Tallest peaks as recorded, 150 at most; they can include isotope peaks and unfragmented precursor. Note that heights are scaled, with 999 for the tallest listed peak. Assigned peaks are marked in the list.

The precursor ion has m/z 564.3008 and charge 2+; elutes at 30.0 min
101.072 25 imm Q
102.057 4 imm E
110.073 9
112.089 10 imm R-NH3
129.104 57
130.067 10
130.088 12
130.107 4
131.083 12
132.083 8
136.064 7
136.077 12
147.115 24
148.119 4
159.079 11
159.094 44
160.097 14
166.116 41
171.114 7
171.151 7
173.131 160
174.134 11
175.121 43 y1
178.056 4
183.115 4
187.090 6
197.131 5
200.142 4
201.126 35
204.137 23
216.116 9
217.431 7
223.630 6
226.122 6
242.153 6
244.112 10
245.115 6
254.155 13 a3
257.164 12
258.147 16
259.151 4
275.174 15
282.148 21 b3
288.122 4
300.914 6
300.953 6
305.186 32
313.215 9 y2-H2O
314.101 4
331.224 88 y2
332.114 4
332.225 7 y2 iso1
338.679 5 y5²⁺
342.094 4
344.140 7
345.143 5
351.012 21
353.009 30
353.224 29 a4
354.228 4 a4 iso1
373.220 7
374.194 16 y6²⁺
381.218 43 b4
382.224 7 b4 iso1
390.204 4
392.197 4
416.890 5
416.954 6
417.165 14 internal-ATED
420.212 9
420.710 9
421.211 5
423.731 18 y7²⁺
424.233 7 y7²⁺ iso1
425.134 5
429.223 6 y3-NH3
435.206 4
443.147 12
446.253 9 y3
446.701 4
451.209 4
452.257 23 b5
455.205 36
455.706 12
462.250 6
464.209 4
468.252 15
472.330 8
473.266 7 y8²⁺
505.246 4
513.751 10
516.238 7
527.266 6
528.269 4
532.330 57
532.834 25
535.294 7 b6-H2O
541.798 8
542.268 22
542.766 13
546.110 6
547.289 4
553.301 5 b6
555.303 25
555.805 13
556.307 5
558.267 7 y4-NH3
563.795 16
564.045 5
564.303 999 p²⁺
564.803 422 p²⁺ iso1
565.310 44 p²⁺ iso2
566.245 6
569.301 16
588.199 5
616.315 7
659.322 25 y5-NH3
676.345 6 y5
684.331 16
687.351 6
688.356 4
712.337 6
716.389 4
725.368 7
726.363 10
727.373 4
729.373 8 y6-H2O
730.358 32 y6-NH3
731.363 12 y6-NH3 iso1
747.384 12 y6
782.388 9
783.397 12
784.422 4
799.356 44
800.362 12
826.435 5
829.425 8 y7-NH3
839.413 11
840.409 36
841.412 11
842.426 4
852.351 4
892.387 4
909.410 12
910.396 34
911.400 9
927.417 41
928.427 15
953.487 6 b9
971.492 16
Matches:
1. (pyro)-QAVVATEDRR (confidence 99%)
Formula: C46H78N16O17
Calculated monoisotopic mass: 1126.5731 Da
Error: +12.4 ppm
Bonds covered: 8 of 9
Measured neutral mass: 1126.587 Da
Residues the ladder does not order: Q1-A2

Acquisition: Experimental condition: material: bacterial cells; medium: meat simulation medium; time: exponential growth phase. Protein digestion was performed with trypsin. Fragmentation was carried out by HCD, with Q Exactive HF-X as the instrument.